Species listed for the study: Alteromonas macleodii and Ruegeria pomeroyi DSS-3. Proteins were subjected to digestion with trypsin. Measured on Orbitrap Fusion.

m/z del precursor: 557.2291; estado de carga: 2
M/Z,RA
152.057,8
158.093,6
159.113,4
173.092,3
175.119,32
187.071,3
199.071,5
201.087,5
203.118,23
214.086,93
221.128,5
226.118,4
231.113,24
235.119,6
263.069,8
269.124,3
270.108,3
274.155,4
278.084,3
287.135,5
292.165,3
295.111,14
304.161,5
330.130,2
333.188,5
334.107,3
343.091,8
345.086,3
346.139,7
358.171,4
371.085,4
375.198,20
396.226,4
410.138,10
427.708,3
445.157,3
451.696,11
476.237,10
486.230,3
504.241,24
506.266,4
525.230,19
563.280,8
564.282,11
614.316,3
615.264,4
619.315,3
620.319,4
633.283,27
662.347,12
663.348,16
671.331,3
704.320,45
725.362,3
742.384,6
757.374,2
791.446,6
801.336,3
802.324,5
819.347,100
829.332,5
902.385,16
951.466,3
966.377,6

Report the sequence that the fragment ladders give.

The neutral mass calculated from the precursor m/z 557.2291 and charge 2+ is 1112.444 Da.

The y ladder begins at 19.018 (water plus a proton) and is read from the C-terminus:
y1 175.119: +156.101 = R
y2 304.161: +129.042 = E
y3 375.198: +71.037 = A
y4 504.241: +129.043 = E
y5 633.283: +129.042 = E
y6 704.320: +71.037 = A
y7 819.347: +115.027 = D
y8 966.377: +147.030 = M(+15.99)
Gap between the last y ion and the whole peptide (MH+): 147.07 = F

b ladder, starting at 1.007 for a proton, read from the N-terminus:
b2 295.111: +294.104 = perhaps F + M(+15.99), or M + Y (order unknown)
b3 410.138: +115.027 = D

Answer: the peptide is FM(ox)DAEEAER, with calculated mass 1112.444 Da.

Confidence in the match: 99%
Identified fragments:
158.093  y1-NH3
173.092  AE-CO internal
175.119  y1
187.071  DA internal
201.087  AE internal
231.113  b2-CH4SO
263.069  M(ox)D internal
287.135  y2-NH3
295.111  b2
304.161  y2
330.130  AEE internal
334.107  M(ox)DA internal
346.139  b3-CH4SO
358.171  y3-NH3
375.198  y3
410.138  b3
445.157  DAEE internal
486.230  y4-H2O
504.241  y4
525.230  p-CH4SO 2+
633.283  y5
704.320  y6
801.336  y7-H2O
802.324  y7-NH3
819.347  y7
902.385  y8-CH4SO
966.377  y8